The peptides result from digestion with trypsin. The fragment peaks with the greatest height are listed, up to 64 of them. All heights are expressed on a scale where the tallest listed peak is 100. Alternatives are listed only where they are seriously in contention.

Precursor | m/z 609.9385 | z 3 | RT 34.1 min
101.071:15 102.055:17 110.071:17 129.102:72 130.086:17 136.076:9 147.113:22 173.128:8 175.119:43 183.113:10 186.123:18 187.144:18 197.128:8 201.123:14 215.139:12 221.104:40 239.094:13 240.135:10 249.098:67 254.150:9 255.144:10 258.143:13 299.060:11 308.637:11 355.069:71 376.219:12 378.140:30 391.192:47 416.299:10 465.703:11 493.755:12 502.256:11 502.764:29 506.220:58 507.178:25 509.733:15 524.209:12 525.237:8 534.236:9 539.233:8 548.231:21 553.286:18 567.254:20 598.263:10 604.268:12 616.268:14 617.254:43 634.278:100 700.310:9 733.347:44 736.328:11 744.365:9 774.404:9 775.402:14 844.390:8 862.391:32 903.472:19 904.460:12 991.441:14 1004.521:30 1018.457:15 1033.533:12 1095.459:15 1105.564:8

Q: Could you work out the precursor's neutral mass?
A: 1826.794 Da, obtained as 3 × (m/z − 1.00728).

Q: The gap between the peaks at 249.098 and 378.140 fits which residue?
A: The gap equals 129.042 and corresponds to glutamate (E), which has a residue mass of 129.043.

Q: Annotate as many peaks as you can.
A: 175.12: y1 | 391.19: y3 | 506.22: y4 | 634.28: y5 | 733.35: y6 | 862.39: y7 | 991.44: y8 | 249.10: b2 | 378.14: b3 | 507.18: b4 | 736.33: b6 | 1095.46: b9 | 548.23: b9²⁺ | 616.27: y5-H2O | 617.25: y5-NH3 | 308.64: y5-H2O²⁺ | 539.23: b9-H2O²⁺ | 221.10: a2 | 604.27: p-NH3³⁺ | 240.14: int EK-H2O | 258.14: int EK | 101.07: imm Q | 102.06: imm E | 110.07: imm H

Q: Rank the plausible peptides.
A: (-17.03)-QHEEKTTEEVQDTDR
Estimated probability: 0.99

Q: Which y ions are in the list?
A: y1, y3, y4, y5, y6, y7 and y8.

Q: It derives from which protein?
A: Protein OS-9 (Os9, Q8K2C7), residues 267 to 281.

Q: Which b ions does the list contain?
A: b2, b3, b4, b6 and b9.

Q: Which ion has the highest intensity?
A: mz=634.278; ion=y5; description=the last 5 residues (QDTDR), charge 1+